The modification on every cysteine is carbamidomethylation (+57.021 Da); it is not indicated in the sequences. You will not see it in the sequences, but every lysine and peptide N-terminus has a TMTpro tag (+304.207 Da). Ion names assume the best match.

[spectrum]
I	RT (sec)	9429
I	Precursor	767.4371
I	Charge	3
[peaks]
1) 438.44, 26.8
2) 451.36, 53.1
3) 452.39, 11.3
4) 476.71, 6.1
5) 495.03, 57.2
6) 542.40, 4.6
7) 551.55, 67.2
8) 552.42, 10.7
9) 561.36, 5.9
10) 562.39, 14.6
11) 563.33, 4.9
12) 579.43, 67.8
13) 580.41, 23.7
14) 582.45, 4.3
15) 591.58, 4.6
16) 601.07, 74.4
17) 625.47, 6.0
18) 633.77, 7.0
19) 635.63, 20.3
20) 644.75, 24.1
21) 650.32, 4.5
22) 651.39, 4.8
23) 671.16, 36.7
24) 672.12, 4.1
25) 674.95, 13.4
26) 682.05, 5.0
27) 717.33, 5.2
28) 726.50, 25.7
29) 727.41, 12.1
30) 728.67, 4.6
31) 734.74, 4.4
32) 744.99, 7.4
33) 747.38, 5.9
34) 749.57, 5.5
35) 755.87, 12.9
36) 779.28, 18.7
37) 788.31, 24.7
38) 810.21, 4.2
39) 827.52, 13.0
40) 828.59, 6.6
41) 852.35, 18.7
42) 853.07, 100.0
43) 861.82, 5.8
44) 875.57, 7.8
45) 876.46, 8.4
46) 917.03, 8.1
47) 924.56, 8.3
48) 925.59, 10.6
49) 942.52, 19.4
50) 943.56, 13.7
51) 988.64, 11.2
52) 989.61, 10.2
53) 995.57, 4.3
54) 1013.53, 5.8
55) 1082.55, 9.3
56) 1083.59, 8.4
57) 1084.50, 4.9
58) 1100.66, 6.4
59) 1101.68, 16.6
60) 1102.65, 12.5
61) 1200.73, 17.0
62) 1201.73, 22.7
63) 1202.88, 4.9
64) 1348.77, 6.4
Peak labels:
  601.07 b8(2+)
  579.43 y2
  551.55 b7(2+)
  495.03 b6(2+)
  451.36 y1
  671.16 b10-18(2+)
  438.44 b5(2+)
  726.50 y3
  788.31 b12(2+)
  644.75 b9(2+)
  580.41 y2 M+1
  635.63 b9-18(2+)
  942.52 y5
  1200.73 b8
  1101.68 b7
  562.39 y2-17
  943.56 y5 M+1
  827.52 y4
  1102.65 b7 M+1
  727.41 y3 M+1
  452.39 y1 M+1
  988.64 b6
  924.56 y5-18
  875.57 b5
  828.59 y4 M+1
  1100.66 y7
  561.36 y2-18
  1013.53 y6
  563.33 y2-17 M+1
  995.57 y6-18
Call: ELEQALLVSADTFQK [near certain]
Molecular formula: C91[13C]14H172N20[15N]4O32; Precursor mass error: -1.1 ppm; Explained intensity: 66%; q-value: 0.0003; Protein match: A-kinase anchor protein 9 (AKAP9, Q99996); Residues: 2155-2169; Species: Homo sapiens; Order not shown by the fragments: E1-A5

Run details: The biological source of the sample is Homo sapiens. The sample: strain: HEK293T; material: cell lysate, soluble fraction after heating; treatment: thermal gradient 42-62 °C (PISA); fraction: 3. Proteins were digested with trypsin. The instrument in this experiment was Orbitrap Eclipse; ions were fragmented by CID. Fragment m/z values are accurate only to about 0.5.